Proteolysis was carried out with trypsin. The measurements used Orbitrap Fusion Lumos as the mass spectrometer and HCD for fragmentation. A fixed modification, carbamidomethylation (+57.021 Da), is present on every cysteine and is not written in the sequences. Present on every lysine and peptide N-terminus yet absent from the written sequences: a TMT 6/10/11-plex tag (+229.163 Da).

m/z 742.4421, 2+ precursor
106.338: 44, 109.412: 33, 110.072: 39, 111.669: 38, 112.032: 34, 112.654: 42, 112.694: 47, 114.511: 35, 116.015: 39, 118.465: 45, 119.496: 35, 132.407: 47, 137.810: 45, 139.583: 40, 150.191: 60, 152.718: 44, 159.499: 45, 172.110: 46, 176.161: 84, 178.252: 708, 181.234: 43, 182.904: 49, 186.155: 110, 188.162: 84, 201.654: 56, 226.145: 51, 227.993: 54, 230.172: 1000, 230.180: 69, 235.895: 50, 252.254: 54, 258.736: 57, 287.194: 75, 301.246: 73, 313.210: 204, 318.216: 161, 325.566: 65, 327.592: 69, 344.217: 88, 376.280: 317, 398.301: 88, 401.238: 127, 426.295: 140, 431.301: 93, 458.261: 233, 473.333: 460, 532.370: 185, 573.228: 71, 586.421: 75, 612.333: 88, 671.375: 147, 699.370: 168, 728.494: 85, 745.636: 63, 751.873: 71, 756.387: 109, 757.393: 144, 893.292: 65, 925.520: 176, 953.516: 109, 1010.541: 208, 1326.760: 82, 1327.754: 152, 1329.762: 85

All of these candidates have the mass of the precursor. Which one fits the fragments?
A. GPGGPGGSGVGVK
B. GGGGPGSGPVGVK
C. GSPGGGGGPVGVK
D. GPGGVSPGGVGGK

Candidate B.

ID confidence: 99%
What each peak is: 230.172 cleaved tag; 376.280 y1; 458.261 b4; 532.370 y3; 699.370 b7; 671.375 a7; 401.238 b3; 756.387 b8; 612.333 b6; 344.217 b2; 728.494 y5; 287.194 b1